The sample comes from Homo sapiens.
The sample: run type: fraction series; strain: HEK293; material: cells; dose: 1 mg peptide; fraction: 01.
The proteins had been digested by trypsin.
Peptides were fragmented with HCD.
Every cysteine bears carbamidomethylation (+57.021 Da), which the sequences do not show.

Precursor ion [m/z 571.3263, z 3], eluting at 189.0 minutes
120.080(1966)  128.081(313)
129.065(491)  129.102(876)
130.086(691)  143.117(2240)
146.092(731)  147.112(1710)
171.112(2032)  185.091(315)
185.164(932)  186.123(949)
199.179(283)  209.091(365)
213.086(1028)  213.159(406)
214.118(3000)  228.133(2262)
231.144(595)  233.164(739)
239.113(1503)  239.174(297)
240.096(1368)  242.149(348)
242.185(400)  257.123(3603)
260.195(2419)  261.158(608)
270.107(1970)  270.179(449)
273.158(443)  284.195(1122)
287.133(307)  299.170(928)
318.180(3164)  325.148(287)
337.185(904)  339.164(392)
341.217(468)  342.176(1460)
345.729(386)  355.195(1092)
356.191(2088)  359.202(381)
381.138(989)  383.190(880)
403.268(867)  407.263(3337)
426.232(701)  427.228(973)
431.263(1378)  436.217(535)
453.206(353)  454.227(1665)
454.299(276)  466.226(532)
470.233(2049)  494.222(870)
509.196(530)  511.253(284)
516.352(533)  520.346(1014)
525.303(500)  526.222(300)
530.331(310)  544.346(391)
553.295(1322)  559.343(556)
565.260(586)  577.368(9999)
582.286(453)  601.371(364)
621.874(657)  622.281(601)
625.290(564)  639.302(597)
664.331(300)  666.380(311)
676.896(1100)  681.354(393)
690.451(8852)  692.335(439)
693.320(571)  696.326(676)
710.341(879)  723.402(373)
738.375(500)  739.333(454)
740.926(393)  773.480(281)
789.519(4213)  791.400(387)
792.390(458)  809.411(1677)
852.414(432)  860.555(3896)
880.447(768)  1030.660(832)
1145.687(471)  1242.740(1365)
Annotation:
* 147.112 = y1 +K
* 260.195 = y2 +L
* 407.263 = y3 +F
* 520.346 = y4 +I
* 577.368 = y5 +G
* 690.451 = y6 +L
* 345.729 = y6++
* 789.519 = y7 +V
* 860.555 = y8 +A
* 1030.660 = y10 +GL
* 1145.687 = y11 +D
* 1242.740 = y12 +P
* 621.874 = y12++
* 214.118 = b2 +[+43.0058]-AV
* 342.176 = b3 +Q
* 470.233 = b4 +Q
* 739.333 = b7 +PDG
* 852.414 = b8 +L
* 129.102 = y1-H2O
* 130.086 = y1-NH3
* 242.185 = y2-H2O
* 676.896 = y13-H2O++
* 740.926 = y14-H2O++
* 325.148 = b3-NH3
* 453.206 = b4-NH3
* 186.123 = a2
* 143.117 = int GL-CO
* 171.112 = int GL
* 185.091 = int PD-CO
* 185.164 = int VL-CO
* 213.086 = int PD
* 213.159 = int VL
* 228.133 = int VQ
* 233.164 = int IF-CO
* 242.149 = int GLA
* 257.123 = int QQ
* 261.158 = int IF
* 270.107 = int PDG
* 270.179 = int VLG
* 284.195 = int LAV
* 318.180 = int GIF
* 341.217 = int GLAV
* 356.191 = int VQQ
* 383.190 = int PDGL
* 431.263 = int LGIF
* 454.227 = int PDGLA
* 553.295 = int PDGLAV
* 120.080 = immonium F
Candidate: [+43.0058]-AVQQPDGLAVLGIFLK (prob. 99%)
Intensity explained: 73%
Backbone bonds with an ion: 14 of 15
Residues the ladder does not order: A1-V2